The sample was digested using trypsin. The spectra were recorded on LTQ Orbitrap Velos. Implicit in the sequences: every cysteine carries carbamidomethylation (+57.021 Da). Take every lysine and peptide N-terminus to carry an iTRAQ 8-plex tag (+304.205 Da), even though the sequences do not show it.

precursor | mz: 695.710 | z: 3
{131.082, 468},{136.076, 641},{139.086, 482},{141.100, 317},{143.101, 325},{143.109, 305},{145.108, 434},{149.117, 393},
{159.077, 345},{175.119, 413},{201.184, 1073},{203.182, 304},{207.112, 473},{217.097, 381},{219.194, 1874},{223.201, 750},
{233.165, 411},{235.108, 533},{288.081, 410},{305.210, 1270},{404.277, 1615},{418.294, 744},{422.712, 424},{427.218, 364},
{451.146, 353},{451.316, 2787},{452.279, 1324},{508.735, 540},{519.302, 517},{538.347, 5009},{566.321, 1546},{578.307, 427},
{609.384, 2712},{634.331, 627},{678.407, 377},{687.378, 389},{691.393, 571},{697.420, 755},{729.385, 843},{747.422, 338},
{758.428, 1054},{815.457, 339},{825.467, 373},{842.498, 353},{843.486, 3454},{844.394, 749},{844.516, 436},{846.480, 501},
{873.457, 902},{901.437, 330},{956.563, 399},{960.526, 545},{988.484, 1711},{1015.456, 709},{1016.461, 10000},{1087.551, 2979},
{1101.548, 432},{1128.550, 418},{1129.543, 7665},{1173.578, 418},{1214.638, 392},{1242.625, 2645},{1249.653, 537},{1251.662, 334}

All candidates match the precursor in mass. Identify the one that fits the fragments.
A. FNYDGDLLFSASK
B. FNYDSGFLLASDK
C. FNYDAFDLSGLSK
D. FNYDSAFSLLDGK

Answer: A

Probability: 99%
Ions assigned: b6 1016.461, b7 1129.543, y2 538.347, y5 843.486, y1 451.316, y3 609.384, b8 1242.625, b2 566.321, b1 452.279, whole tag 305.210, b3 729.385, imm. Y 136.076, int FS 235.108, int FS-CO 207.112, int SA-CO 131.082, a7 1101.548, int DGD 288.081, y6 956.563, a8 1214.638, int FS-H2O 217.097, y4-H2O 678.407, y5-H2O 825.467, int YDGD 451.146, int SA 159.077, b5 901.437